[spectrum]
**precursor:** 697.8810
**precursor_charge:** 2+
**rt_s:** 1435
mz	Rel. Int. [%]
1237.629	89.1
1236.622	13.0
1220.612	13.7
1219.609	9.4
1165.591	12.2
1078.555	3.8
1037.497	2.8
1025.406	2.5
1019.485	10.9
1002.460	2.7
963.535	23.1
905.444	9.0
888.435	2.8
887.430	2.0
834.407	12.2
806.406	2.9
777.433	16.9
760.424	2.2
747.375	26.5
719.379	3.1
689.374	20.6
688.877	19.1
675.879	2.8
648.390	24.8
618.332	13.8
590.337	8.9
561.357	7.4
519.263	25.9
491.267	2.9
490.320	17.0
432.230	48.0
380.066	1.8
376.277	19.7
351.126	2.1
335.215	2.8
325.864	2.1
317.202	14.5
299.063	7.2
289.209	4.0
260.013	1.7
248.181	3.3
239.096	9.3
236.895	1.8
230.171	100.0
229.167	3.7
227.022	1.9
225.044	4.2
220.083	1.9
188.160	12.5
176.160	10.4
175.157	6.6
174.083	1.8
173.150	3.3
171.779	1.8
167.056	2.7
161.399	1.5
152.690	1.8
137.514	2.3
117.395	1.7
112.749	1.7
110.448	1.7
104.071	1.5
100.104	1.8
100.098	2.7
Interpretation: [TMT6plex]-SDSVESANK[TMT6plex] [99%]
Modifications: a TMT 6/10/11-plex tag on the N-terminus and a TMT 6/10/11-plex tag on K9; Mass error: +1.4 ppm; Protein: Nucleoside diphosphate kinase (LOC100696772, A0A669C4A3); Order taken from the database: none
Ions assigned:
- 230.171: intact tag
- 432.230: b(2)
- 747.375: b(5)
- 519.263: b(3)
- 648.390: y(4)
- 963.535: y(7)
- 689.374: parent-NH3^2
- 376.277: y(1)
- 688.877: parent-H2O^2
- 490.320: y(2)
- 777.433: y(5)
- 317.202: b(1)
- 618.332: b(4)
- 834.407: b(6)
- 1019.485: b(8)
- 905.444: b(7)
- 590.337: a(4)
- 561.357: y(3)
- 289.209: a(1)
- 1078.555: y(8)
- 719.379: a(5)
- 491.267: a(3)
- 806.406: a(6)
- 1002.460: b(8)-NH3
- 887.430: b(7)-H2O

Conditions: The sample material stems from Oreochromis niloticus niloticus. Recorded for this sample: fraction: 5. Digestion was done with trypsin. Acquisition: HCD on Q Exactive.